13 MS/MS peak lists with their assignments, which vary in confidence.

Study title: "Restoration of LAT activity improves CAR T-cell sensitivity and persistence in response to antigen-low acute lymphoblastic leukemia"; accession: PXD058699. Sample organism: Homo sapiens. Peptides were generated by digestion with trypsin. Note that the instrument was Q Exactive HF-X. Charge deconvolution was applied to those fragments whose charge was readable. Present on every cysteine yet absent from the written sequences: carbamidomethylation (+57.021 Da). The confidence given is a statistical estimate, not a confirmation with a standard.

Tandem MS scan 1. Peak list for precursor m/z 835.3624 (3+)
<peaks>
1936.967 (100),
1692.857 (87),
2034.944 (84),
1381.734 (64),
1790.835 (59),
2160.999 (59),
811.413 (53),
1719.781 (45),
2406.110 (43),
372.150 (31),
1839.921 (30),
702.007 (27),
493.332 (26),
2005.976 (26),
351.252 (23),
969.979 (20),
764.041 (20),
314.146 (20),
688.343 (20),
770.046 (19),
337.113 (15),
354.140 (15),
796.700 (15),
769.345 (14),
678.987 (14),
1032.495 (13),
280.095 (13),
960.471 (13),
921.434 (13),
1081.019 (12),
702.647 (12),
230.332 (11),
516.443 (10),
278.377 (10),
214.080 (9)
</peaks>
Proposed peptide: TGSGS[Phospho]PFAGNS[Phospho]PAR[Label:13C(6)]EGEQDAASLK[Label:2H(4)] (0.75); or TGS[Phospho]GSPFAGNS[Phospho]PAR[Label:13C(6)]EGEQDAASLK[Label:2H(4)] (0.10)
Protein: Zinc finger CCCH domain-containing protein 4 (ZC3H4, Q9UPT8)
Species: Homo sapiens
Peak identities (best match): 351.252: y3, 493.332: y5, 1381.734: y13, 1719.781: y16, 1790.835: y17, 2034.944: y19, 811.413: y16-98^2+, 1692.857: y17-98, 1839.921: y18-98, 1936.967: y19-98, 2160.999: y21-98, 1081.019: y21-98^2+, 372.150: b5-98

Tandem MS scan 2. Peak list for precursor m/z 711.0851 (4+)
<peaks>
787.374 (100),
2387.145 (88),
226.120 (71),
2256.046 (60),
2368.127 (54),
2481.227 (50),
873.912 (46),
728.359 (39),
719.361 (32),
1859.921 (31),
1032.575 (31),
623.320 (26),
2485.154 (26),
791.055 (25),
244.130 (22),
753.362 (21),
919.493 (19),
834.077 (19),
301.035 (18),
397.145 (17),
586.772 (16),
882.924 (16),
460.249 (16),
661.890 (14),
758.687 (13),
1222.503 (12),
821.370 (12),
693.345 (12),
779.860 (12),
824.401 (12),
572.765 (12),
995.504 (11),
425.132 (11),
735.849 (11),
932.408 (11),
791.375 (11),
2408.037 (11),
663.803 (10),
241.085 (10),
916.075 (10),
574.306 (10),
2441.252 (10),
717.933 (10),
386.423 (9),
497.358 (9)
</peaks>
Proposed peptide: GSVILDSGHLSTAS[Phospho]SSDDLK[Label:2H(4)]GEEGSFR[Label:13C(6)] (0.35); or GSVILDSGHLSTASS[Phospho]SDDLK[Label:2H(4)]GEEGSFR[Label:13C(6)] (0.30); or GSVILDSGHLSTASSS[Phospho]DDLK[Label:2H(4)]GEEGSFR[Label:13C(6)] (0.20)
Protein: Unconventional myosin-XVIIIa (MYO18A, Q92614)
Species: Homo sapiens
Peak identities (best match): 787.374: y7, 919.493: y8, 460.249: y8^2+, 1032.575: y9, 574.306: y10^2+, 244.130: b3, 753.362: y14-98^2+, 882.924: y17-98^2+, 2387.145: y23-98, 226.120: b3-18, 397.145: internal-DSGH

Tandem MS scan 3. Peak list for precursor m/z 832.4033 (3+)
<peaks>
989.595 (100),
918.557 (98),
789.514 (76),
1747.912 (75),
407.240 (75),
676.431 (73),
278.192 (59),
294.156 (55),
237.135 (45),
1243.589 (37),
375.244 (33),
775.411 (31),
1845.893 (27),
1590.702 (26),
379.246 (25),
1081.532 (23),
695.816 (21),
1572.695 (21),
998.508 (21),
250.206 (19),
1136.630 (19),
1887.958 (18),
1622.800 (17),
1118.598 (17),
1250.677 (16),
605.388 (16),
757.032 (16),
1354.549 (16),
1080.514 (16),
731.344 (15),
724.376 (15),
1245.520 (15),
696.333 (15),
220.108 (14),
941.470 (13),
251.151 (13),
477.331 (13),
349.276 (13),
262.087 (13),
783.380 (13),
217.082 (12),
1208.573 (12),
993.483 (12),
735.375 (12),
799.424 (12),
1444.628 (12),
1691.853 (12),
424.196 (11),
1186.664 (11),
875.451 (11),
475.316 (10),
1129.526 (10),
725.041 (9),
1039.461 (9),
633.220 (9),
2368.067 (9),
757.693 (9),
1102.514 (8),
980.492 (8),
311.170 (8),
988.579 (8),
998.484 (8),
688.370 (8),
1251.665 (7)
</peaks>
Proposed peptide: VHGLPTTS[Phospho]PSGMNM[Oxidation]AELAQQVVK[Label:2H(4)] (0.70); or VHGLPTT[Phospho]SPSGMNM[Oxidation]AELAQQVVK[Label:2H(4)] (0.10); or VHGLPT[Phospho]TSPSGMNM[Oxidation]AELAQQVVK[Label:2H(4)] (0.10)
Protein: Transcription factor EB (TFEB, P19484)
Species: Homo sapiens
Peak identities (best match): 250.206: y2, 349.276: y3, 477.331: y4, 605.388: y5, 676.431: y6, 789.514: y7, 918.557: y8, 989.595: y9, 1136.630: y10, 1250.677: y11, 237.135: b2, 294.156: b3, 407.240: b4, 1245.520: b12, 1691.853: y16-98, 688.370: b7-18, 775.411: b8-98, 1039.461: b10-18, 379.246: a4, 262.087: internal-NM[Oxidation]

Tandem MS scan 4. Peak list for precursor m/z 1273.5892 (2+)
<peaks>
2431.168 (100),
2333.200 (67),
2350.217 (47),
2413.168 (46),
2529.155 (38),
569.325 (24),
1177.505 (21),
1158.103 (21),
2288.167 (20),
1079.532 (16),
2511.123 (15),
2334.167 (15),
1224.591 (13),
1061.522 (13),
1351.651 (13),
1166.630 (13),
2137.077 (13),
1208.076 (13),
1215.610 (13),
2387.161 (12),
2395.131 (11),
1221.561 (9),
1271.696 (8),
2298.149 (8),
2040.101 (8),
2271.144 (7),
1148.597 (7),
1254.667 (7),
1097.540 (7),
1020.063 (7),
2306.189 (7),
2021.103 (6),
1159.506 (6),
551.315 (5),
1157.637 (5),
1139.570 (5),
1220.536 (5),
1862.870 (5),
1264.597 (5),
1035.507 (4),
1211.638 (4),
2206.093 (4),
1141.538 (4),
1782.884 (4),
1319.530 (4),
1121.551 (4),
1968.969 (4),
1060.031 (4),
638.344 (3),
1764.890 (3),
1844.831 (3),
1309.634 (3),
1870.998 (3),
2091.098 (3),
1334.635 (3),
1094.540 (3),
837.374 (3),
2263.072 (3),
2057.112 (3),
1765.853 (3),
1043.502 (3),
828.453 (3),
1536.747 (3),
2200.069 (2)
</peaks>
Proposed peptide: QNS[Phospho]PAGNK[Label:2H(4)]ENIK[Label:2H(4)]PNETS[Phospho]PSFSK[Label:2H(4)] (0.85)
PTMs: phosphorylation on S3, a SILAC label on K8, a SILAC label on K12, phosphorylation on S17 and a SILAC label on K22
Bond coverage: 7 of 21
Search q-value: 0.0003
Protein: Ataxin-2 (ATXN2, Q99700)
Species: Homo sapiens
Peak identities: 569.325: y5, 837.374: y7, 1177.505: y10, 1309.634: y11, 1536.747: y13, 1968.969: y17, 2137.077: y19, 551.315: y5-18, 638.344: y6-98, 1079.532: y10-98, 1159.506: y10-18, 1211.638: y11-98, 1870.998: y17-98, 1020.063: y19-98^2+, 1060.031: y19-18^2+, 2206.093: y20-98, 1139.570: b11-98, 1220.536: b11-17, 1271.696: b12-98, 1351.651: b12-18, 1224.591: prec-98^2+, 1264.597: prec-18^2+

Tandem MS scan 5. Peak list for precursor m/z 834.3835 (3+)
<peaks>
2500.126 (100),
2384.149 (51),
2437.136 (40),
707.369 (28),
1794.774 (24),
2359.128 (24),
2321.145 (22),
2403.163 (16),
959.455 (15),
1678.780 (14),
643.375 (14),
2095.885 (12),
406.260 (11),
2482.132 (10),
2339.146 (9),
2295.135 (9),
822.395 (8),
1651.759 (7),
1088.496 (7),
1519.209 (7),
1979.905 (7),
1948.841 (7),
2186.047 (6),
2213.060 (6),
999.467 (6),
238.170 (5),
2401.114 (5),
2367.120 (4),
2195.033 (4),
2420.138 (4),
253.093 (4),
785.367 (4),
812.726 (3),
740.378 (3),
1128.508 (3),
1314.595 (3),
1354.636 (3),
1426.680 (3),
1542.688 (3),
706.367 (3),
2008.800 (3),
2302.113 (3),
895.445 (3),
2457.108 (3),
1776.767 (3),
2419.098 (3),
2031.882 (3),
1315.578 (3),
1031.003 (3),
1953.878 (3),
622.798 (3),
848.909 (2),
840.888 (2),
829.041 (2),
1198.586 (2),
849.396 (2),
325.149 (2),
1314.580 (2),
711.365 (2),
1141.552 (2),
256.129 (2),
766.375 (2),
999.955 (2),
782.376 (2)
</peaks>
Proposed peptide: TATS[Phospho]PK[Label:2H(4)]ETVEEGVEHDPGM[Oxidation]PASK[Label:2H(4)] (0.65); or T[Phospho]ATSPK[Label:2H(4)]ETVEEGVEHDPGM[Oxidation]PASK[Label:2H(4)] (0.15); or TAT[Phospho]SPK[Label:2H(4)]ETVEEGVEHDPGM[Oxidation]PASK[Label:2H(4)] (0.15)
Protein: Histone-lysine N-methyltransferase, H3 lysine-36 specific (NSD1, Q96L73)
Species: Homo sapiens
Peak identities (best match): 238.170: y2, 406.260: y4, 707.369: y7, 822.395: y8, 959.455: y9, 1088.496: y10, 622.798: y12^2+, 1031.003: y19^2+, 999.467: b9, 1128.508: b10, 1314.580: b12, 1542.688: b14, 1794.774: b16, 1948.841: b18, 2095.885: b19, 643.375: y7-64, 2302.113: y22-98, 256.129: b3-18, 1776.767: b16-18, 848.909: b16-98^2+, 2031.882: b19-64, 1315.578: b12 isotope

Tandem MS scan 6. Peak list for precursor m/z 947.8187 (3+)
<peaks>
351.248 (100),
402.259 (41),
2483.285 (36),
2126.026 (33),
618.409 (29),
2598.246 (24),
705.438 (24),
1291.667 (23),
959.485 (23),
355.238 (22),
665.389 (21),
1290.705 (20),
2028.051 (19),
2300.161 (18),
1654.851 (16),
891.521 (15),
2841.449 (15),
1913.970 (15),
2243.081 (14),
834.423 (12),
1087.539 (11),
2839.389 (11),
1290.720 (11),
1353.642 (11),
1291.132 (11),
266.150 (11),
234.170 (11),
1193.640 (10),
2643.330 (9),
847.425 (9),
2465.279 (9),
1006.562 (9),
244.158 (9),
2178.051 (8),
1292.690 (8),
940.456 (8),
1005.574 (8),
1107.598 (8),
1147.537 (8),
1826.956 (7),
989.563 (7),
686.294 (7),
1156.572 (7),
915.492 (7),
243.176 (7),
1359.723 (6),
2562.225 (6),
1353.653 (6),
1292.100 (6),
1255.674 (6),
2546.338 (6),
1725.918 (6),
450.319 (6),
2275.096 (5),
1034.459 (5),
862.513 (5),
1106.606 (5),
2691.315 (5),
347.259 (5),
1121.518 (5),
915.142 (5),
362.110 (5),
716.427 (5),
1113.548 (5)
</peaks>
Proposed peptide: no confident match

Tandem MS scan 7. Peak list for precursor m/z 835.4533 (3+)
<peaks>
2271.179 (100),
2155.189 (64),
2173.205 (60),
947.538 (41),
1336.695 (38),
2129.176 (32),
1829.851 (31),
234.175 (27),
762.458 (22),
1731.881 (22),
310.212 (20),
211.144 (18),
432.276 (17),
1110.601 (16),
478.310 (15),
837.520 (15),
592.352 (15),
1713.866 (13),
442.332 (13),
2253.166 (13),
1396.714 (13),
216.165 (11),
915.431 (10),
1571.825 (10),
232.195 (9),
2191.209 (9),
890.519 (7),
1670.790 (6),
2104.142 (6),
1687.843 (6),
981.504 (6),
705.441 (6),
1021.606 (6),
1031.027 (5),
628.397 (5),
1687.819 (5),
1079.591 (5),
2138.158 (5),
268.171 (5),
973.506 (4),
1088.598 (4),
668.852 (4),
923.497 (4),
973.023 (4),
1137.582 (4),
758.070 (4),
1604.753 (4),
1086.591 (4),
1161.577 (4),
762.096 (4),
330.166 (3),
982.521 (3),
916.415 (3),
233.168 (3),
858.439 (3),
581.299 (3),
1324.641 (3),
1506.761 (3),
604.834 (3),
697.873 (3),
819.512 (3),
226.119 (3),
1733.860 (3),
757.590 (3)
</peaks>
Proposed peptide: TK[Label:2H(4)]PIVK[Label:2H(4)]PQTS[Phospho]PEYGQGINPISR[Label:13C(6)] (0.95); or TK[Label:2H(4)]PIVK[Label:2H(4)]PQT[Phospho]SPEYGQGINPISR[Label:13C(6)] (0.05)
PTMs: a SILAC label on K2, a SILAC label on K6, phosphorylation on S10 and a heavy SILAC label on R22
Bond coverage: 13 of 21
Protein: Double-stranded RNA-binding protein Staufen homolog 1 (STAU1, O95793)
Species: Homo sapiens
Peak identities (best match): 268.171: y2, 478.310: y4, 592.352: y5, 705.441: y6, 762.458: y7, 890.519: y8, 947.538: y9, 1110.601: y10, 1336.695: y12, 668.852: y12^2+, 1604.753: y14, 1829.851: y16, 915.431: y16^2+, 1031.027: y18^2+, 2271.179: y20, 234.175: b2, 1506.761: y14-98, 1731.881: y16-98, 2173.205: y20-98, 2253.166: y20-18, 216.165: b2-18, 211.144: internal-PI, 226.119: internal-PQ, 232.195: internal-VK[Label:2H(4)], 310.212: internal-PIV, 442.332: internal-K[Label:2H(4)]PIV

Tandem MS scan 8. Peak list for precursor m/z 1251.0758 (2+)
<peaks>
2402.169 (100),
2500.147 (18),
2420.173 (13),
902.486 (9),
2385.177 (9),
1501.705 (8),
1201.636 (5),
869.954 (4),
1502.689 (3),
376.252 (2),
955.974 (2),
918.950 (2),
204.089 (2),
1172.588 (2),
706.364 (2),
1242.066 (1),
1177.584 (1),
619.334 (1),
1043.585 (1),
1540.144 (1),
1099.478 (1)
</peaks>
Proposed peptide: SIYEGDESFR[Label:13C(6)]ELS[Phospho]PVSFQYR[Label:13C(6)] (0.80); or SIYEGDES[Phospho]FR[Label:13C(6)]ELSPVSFQYR[Label:13C(6)] (0.10)
Protein: RWD domain-containing protein 4 (RWDD4, Q6NW29)
Species: Homo sapiens
Peak identities (best match): 619.334: y4, 706.364: y5, 902.486: y7, 918.950: y14^2+, 869.954: y14-98^2+, 955.974: y16-98^2+, 1501.705: b13-98, 1242.066: prec-18^2+

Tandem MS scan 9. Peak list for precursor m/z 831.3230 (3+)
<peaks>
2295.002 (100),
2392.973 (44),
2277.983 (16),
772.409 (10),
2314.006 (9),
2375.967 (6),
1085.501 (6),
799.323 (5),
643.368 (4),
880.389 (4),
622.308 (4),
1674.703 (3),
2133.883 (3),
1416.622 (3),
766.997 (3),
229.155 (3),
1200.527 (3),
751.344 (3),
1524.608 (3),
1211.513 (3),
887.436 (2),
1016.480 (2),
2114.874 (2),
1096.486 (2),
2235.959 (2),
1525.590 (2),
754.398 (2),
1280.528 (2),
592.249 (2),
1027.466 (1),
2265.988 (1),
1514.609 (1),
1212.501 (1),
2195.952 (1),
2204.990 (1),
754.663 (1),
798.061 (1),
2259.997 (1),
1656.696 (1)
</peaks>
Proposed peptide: R[Label:13C(6)]IACDEEFS[Phospho]DS[Phospho]EDEGEGGR[Label:13C(6)]R[Label:13C(6)] (0.99)
PTMs: a heavy SILAC label on R1, phosphorylation on S9, phosphorylation on S11, a heavy SILAC label on R19 and a heavy SILAC label on R20
Bond coverage: 9 of 19
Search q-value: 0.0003
Protein: Histone deacetylase 2 (HDAC2, Q92769)
Species: Homo sapiens
Peak identities: 229.155: y4^2+, 643.368: y6, 772.409: y7, 887.436: y8, 1016.480: y9, 622.308: b5, 751.344: b6, 880.389: b7, 1027.466: b8, 754.398: y7-18, 1085.501: y10-98, 1200.527: y11-98, 1096.486: b9-98, 1211.513: b10-98

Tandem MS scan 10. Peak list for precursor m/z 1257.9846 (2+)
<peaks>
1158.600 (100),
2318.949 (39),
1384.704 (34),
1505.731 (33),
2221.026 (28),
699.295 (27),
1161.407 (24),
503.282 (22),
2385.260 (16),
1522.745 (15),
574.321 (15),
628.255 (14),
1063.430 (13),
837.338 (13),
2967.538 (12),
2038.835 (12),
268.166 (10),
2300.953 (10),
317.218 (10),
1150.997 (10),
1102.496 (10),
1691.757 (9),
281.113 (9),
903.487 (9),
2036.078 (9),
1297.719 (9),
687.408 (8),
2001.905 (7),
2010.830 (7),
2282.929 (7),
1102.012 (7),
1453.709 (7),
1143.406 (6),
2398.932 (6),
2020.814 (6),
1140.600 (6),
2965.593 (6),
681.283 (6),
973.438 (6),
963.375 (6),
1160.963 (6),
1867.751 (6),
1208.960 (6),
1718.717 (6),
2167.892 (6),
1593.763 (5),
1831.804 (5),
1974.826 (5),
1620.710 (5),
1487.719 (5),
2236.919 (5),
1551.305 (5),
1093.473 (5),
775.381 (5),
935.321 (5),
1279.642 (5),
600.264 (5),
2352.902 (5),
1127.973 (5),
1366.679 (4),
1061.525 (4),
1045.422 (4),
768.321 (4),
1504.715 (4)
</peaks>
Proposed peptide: S[Phospho]DDGLSAAS[Phospho]S[Phospho]PEPGTSELAGEGLK (0.55); or SDDGLS[Phospho]AAS[Phospho]S[Phospho]PEPGTSELAGEGLK (0.30)
Protein: B-cell lymphoma/leukemia 11B (BCL11B, Q9C0K0)
Species: Homo sapiens
Peak identities (best match): 317.218: y3, 503.282: y5, 574.321: y6, 687.408: y7, 903.487: y9, 1158.600: y12, 1384.704: y14, 1718.717: y16, 1140.600: y12-18, 1366.679: y14-18, 1453.709: y15-98, 1620.710: y16-98, 1691.757: y17-98, 628.255: b7-98, 699.295: b8-98

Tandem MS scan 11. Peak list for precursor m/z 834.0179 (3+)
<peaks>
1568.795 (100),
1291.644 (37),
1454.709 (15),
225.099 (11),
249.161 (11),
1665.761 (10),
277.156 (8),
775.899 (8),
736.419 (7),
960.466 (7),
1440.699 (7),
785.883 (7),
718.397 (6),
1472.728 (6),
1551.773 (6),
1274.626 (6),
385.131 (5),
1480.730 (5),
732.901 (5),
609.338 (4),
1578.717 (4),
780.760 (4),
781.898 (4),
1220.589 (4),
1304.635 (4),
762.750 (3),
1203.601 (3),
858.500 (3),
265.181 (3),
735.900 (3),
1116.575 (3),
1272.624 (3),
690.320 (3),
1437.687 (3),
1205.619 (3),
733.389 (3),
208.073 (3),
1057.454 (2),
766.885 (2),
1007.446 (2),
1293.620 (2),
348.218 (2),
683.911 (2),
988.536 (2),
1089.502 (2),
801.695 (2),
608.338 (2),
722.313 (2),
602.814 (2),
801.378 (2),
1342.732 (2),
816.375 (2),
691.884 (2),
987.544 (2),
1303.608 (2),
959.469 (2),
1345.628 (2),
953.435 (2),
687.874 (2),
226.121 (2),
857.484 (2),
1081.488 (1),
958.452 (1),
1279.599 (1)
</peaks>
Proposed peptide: SHCLSEGATNPQISHS[Phospho]NSM[Oxidation]QGR[Label:13C(6)] (0.20); or SHCLSEGATNPQIS[Phospho]HSNSM[Oxidation]QGR[Label:13C(6)] (0.20); or SHCLSEGATNPQISHSNS[Phospho]M[Oxidation]QGR[Label:13C(6)] (0.15)
Peak identities (best match): 722.313: y12^2+, 225.099: b2, 385.131: b3, 1057.454: b10, 1007.446: y9-98, 1345.628: y12-98, 816.375: y15-98^2+, 1089.502: y20-98^2+

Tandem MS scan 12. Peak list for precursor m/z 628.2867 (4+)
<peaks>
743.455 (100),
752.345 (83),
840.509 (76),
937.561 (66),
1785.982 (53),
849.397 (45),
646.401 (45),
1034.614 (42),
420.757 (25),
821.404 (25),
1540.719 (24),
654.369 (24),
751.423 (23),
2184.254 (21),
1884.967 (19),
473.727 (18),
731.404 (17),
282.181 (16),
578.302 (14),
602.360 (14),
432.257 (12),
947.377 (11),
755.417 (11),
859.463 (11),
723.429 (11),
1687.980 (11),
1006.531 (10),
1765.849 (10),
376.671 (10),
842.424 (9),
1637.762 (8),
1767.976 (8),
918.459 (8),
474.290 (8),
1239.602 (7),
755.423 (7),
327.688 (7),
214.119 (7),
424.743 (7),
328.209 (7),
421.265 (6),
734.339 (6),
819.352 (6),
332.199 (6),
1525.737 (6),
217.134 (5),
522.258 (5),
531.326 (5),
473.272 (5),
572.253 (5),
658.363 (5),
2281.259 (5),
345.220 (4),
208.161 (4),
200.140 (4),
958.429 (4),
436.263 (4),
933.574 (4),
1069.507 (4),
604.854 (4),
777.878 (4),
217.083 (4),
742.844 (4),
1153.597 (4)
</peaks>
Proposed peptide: VNSNGK[Label:2H(4)]ES[Phospho]PGSSEFFQEAVSHGK[Label:2H(4)] (0.75); or VNS[Phospho]NGK[Label:2H(4)]ESPGSSEFFQEAVSHGK[Label:2H(4)] (0.10); or VNSNGK[Label:2H(4)]ESPGS[Phospho]SEFFQEAVSHGK[Label:2H(4)] (0.05)
Protein: Mesoderm induction early response protein 1 (MIER1, Q8N108)
Species: Homo sapiens
Peak identities (best match): 208.161: y2, 345.220: y3, 432.257: y4, 531.326: y5, 602.360: y6, 731.404: y7, 859.463: y8, 1006.531: y9, 1153.597: y10, 214.119: b2, 522.258: b11-98^2+

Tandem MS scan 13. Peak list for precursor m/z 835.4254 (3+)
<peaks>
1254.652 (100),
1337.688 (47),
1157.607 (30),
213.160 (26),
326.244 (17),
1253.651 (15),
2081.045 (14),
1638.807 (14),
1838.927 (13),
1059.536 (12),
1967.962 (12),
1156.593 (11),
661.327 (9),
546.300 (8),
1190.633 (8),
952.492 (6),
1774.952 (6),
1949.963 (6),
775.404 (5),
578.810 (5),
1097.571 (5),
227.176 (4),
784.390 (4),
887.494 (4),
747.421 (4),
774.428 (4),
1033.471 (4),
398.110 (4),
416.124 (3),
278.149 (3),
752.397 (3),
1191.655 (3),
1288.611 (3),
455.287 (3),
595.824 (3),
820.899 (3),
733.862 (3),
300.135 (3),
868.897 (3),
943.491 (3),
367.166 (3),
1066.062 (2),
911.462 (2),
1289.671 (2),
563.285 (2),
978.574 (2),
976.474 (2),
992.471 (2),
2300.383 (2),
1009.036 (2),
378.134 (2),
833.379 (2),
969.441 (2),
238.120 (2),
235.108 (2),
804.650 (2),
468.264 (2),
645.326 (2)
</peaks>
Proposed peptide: VLLIESLATM[Oxidation]EPDS[Phospho]R[Label:13C(6)]PELQEK[Label:2H(4)] (0.98)
PTMs: oxidation on M10, phosphorylation on S14, a heavy SILAC label on R15 and a SILAC label on K21
Bond coverage: 8 of 20
Protein: Proteasome adapter and scaffold protein ECM29 (ECPAS, Q5VYK3)
Species: Homo sapiens
Peak identities: 747.421: y6, 1288.611: y10, 833.379: y13^2+, 868.897: y14^2+, 1033.471: y17^2+, 213.160: b2, 326.244: b3, 992.471: b17^2+, 978.574: y8-98, 1190.633: y10-98, 595.824: y10-98^2+, 733.862: y12-98^2+, 784.390: y13-98^2+, 1638.807: y14-98, 1838.927: y16-98, 1967.962: y17-98, 2081.045: y18-98, 1097.571: y19-98^2+, 943.491: b17-98^2+, 378.134: internal-TM[Oxidation]E